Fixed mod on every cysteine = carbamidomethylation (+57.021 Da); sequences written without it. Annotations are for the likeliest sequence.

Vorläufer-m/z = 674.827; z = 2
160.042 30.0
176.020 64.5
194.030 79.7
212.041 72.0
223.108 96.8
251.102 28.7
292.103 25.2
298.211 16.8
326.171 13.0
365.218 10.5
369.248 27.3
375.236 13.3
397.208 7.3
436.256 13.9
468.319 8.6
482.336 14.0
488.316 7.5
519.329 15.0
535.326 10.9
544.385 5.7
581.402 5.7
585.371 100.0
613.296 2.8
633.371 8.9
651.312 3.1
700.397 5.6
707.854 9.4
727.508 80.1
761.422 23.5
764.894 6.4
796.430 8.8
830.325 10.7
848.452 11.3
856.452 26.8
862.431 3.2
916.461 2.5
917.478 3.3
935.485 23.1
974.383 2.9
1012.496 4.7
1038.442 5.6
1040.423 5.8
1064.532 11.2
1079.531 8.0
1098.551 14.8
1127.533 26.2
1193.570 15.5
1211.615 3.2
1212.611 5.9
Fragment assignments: 365.218 y3, 436.256 y4, 535.326 y5, 761.422 y7, 848.452 y8, 935.485 y9, 1098.551 y10, 251.102 b2, 917.478 y9-H2O, 223.108 a2, 326.171 internal PEV, 397.208 internal PEVA
Proposed peptides:
#1 SYYSSPEVAFAK (confidence 99%)
Modifications: none
Elemental formula: C63H89N13O20
Theoretical neutral mass: 1347.6347 Da
Matched intensity: 26%
Backbone bonds with an ion: 7 of 11
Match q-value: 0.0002
Protein match: Protein LEG1 homolog (LOC106607754, A0A1S3S853)
Position in protein: 231-242
Organism: Salmo salar
Precursor neutral mass: 1347.639 Da
Cleavage: one end was not made by the enzyme

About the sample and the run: In terms of species, the sample is from Salmo salar. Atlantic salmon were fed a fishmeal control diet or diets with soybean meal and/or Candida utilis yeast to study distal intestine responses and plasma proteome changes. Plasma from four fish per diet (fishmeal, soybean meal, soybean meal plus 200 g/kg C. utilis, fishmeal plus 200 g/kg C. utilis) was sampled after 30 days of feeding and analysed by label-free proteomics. Proteolysis: trypsin. The instrument used was Q Exactive.